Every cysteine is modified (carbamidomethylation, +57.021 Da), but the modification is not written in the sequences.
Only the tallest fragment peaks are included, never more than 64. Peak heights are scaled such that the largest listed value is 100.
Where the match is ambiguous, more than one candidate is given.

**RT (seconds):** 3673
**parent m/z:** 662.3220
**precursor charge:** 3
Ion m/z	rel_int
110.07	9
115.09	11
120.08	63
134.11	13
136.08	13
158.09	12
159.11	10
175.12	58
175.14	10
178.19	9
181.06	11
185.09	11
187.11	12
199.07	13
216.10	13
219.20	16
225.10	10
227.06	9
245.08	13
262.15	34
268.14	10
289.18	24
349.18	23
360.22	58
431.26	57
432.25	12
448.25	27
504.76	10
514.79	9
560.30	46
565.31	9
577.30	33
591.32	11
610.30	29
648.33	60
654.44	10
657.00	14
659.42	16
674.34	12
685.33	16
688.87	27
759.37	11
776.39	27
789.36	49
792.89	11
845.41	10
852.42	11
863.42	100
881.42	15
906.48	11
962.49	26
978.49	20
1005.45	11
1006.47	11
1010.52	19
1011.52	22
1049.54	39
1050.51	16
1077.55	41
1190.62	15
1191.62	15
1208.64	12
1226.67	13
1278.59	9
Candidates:
1. (me2+4)-AANAAENDFSVSQAEVSSR (0.90)
PTMs: a deuterated dimethyl label on the N-terminus; Elemental formula: C81H125[2H]4N25O33; Precursor error: +0.3 ppm; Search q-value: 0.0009; From protein: ATP-binding cassette sub-family F member 1 (Abcf1, Q6P542); Location: 268-286; Precursor neutral mass: 1983.944 Da; Stretches of unproven order: A1-A2
Peak identities: imm. F = 120.08, y1-NH3+ = 158.09, int. SV-CO = 159.11, y1+ = 175.12, b2+ = 175.14, int. SV = 187.11, int. SQ = 216.10, y2+ = 262.15, b3+ = 289.18, y3+ = 349.18, b4+ = 360.22, b5+ = 431.26, y4+ = 448.25, b6+ = 560.30, y5+ = 577.30, y6+ = 648.33, b7+ = 674.34, y7-NH3+ = 759.37, y7+ = 776.39, b8+ = 789.36, y8-H2O+ = 845.41, y8+ = 863.42, y9+ = 962.49, b10-H2O+ = 1005.45, y10+ = 1049.54

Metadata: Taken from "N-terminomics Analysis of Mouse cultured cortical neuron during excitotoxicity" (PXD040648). The sample derives from Mus musculus. Sample details: strain: C57BL/6; material: primary cortical neurons (embryonic, 7 days in vitro); medium: neurobasal medium with B27; extract: N-terminal peptide enrichment (TAILS); fraction: fraction 1. The digestion used trypsin. Acquired on LTQ Orbitrap with HCD.